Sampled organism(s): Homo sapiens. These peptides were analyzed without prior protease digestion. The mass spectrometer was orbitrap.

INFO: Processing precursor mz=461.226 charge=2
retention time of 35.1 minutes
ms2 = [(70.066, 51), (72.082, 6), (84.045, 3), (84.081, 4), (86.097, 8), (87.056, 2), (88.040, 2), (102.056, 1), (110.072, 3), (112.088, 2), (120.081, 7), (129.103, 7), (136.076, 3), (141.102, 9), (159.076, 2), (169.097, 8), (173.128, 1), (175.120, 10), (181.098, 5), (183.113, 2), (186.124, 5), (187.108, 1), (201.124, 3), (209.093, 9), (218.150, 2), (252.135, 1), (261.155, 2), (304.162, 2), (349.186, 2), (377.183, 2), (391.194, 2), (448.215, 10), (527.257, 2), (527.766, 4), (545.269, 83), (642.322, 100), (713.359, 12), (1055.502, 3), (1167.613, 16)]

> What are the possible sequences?
- (pyro)-QPAPPGSER: 99%

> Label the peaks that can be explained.
m/z 175.120: y1
m/z 304.162: y2
m/z 391.194: y3
m/z 448.215: y4
m/z 545.269: y5
m/z 642.322: y6
m/z 713.359: y7
m/z 209.093: b2
m/z 377.183: b4
m/z 527.257: y5-H2O
m/z 84.045: a1
m/z 181.098: a2
m/z 252.135: a3
m/z 349.186: a4
m/z 141.102: int. PA-CO
m/z 169.097: int. PA
m/z 70.066: immonium P
m/z 102.056: immonium E
m/z 112.088: immonium R-NH3

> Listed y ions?
y1, y2, y3, y4, y5, y6 and y7.

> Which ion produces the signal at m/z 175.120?
The signal at m/z 175.120 corresponds to y1, namely the last residue (R), charge 1+.